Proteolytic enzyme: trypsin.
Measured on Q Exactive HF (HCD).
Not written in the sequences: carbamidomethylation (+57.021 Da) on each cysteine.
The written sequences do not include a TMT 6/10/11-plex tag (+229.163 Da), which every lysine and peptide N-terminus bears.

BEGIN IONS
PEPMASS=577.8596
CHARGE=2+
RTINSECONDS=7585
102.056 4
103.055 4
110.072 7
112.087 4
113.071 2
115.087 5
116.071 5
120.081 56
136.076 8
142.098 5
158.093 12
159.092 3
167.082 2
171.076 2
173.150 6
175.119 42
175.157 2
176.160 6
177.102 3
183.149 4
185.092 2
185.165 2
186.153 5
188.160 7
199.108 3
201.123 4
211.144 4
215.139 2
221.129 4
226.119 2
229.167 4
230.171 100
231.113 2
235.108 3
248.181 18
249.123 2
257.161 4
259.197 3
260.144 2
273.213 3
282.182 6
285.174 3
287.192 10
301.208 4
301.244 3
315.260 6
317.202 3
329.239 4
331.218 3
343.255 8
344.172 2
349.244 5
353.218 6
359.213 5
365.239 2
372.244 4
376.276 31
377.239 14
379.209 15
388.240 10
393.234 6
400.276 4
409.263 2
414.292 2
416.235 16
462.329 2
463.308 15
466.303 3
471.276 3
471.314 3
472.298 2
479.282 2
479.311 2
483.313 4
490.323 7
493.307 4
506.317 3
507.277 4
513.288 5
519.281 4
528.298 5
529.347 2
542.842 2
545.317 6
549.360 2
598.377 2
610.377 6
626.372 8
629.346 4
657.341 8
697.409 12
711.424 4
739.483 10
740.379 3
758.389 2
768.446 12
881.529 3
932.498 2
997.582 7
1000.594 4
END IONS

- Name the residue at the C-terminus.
  Arginine (R)

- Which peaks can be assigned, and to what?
  y1 = 175.119; y5 = 529.347; y7 = 739.483; b1 = 287.192; b2 = 416.235; b3 = 513.288; b4 = 626.372; b5 = 697.409; b6 = 768.446; b7 = 881.529; y1-NH3 = 158.093; y2-NH3 = 257.161; a1 = 259.197; a2 = 388.240; a4 = 598.377; internal PLA = 282.182; internal PLAA = 353.218; internal PLAAL = 466.303; Imm-E = 102.056; Imm-R-NH3 = 112.087; tag ion = 230.171

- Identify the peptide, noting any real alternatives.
  GEPLAALVR, 0.99

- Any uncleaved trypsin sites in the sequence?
  There are none.

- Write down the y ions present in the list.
  y1, y5 and y7.